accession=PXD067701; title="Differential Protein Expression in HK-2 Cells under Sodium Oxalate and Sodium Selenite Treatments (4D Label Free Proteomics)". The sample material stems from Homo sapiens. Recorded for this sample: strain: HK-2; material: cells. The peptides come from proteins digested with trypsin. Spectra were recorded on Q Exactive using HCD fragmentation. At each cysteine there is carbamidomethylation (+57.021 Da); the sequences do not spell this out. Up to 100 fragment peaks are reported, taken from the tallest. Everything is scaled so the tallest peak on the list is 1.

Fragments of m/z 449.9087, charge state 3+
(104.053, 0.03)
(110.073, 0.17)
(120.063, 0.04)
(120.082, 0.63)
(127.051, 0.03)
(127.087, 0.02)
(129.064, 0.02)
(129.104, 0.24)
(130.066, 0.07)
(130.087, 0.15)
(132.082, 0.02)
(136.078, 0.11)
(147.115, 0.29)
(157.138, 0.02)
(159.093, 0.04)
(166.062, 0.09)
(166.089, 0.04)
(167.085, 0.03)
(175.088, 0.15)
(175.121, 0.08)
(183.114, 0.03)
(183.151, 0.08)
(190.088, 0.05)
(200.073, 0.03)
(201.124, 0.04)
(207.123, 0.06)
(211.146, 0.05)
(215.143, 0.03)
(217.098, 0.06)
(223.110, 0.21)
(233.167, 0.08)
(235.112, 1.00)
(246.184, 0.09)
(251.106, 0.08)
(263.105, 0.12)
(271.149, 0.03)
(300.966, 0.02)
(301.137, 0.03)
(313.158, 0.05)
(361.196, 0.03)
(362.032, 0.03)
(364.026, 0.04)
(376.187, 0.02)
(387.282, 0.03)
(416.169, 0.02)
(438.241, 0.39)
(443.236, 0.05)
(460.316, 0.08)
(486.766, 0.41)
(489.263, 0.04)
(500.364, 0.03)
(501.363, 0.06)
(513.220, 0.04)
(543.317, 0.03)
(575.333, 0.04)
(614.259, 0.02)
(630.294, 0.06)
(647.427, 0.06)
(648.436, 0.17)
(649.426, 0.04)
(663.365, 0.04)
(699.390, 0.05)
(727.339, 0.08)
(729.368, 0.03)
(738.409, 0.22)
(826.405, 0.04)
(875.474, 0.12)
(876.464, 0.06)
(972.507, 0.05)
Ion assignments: 147.115 (y1 +K); 246.184 (y2 +V); 460.316 (y4 +TL); 738.409 (y6 +YD); 875.474 (y7 +H); 438.241 (y7(2+)); 972.507 (y8 +P); 486.766 (y8(2+)); 543.317 (y9(2+) +L); 263.105 (b2 +DF); 376.187 (b3 +L); 129.104 (y1-H2O); 130.087 (y1-NH3); 361.196 (y6-NH3(2+)); 235.112 (a2); 183.151 (int. LP-CO); 211.146 (int. LP); 215.143 (int. TL); 614.259 (int. PHYDT); 110.073 (H immonium); 120.082 (F immonium); 136.078 (Y immonium)
Candidate: DFLPHYDTLVK
How sure: high, 99%
Mods: none
Formula: C64H94N14O18
Precursor mass error: +12.8 ppm
Intensity explained: 64%
Cleavages seen: 7 of 10
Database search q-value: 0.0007
Protein match: Structural maintenance of chromosomes flexible hinge domain-containing protein 1 (SMCHD1, A6NHR9)
Protein's organism: Homo sapiens
Precursor neutral mass: 1346.704 Da